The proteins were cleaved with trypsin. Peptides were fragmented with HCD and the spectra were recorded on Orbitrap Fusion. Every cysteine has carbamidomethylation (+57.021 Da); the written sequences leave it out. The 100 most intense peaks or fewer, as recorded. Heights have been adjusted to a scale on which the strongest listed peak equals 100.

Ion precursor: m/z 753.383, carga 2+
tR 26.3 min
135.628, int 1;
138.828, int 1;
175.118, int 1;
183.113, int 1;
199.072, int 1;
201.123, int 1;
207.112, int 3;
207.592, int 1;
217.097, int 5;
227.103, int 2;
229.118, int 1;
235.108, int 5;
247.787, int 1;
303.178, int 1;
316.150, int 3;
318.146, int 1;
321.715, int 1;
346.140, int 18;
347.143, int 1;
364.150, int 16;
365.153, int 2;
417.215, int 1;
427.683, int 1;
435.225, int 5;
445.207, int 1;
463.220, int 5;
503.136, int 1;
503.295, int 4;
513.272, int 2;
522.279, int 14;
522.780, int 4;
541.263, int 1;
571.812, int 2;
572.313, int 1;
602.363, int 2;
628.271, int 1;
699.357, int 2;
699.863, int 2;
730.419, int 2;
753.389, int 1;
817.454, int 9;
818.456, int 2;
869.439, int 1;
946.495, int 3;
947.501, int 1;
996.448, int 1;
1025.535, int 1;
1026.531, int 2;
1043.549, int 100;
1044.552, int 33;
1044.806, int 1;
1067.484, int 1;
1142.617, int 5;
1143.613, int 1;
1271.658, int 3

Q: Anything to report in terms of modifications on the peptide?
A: No, none.

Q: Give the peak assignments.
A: 175.118 is y1, 303.178 is y2, 503.295 is y4, 602.363 is y5, 730.419 is y6, 817.454 is y7, 946.495 is y8, 1043.549 is y9, 522.279 is y9^2, 1142.617 is y10, 571.812 is y10^2, 1271.658 is y11, 235.108 is b2, 364.150 is b3, 463.220 is b4, 1025.535 is y9-18, 1026.531 is y9-17, 513.272 is y9-18^2, 217.097 is b2-18, 346.140 is b3-18, 445.207 is b4-18, 207.112 is a2, 435.225 is a4, 753.389 is p^2, 183.113 is VT-18 internal, 201.123 is VT internal, 227.103 is PE internal, 229.118 is EV internal, 316.150 is SEV internal, 541.263 is PESQV internal, 347.143 is b3-18 iso1, 365.153 is b3 iso1, 522.780 is y9^2 iso1, 572.313 is y10^2 iso1, 818.456 is y7 iso1, 947.501 is y8 iso1, 1044.552 is y9 iso1, 1143.613 is y10 iso1

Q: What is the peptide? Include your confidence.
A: FSEVPESQVTVQR, 99%

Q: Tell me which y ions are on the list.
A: y1, y2, y4, y5, y6, y7, y8, y9, y10 and y11.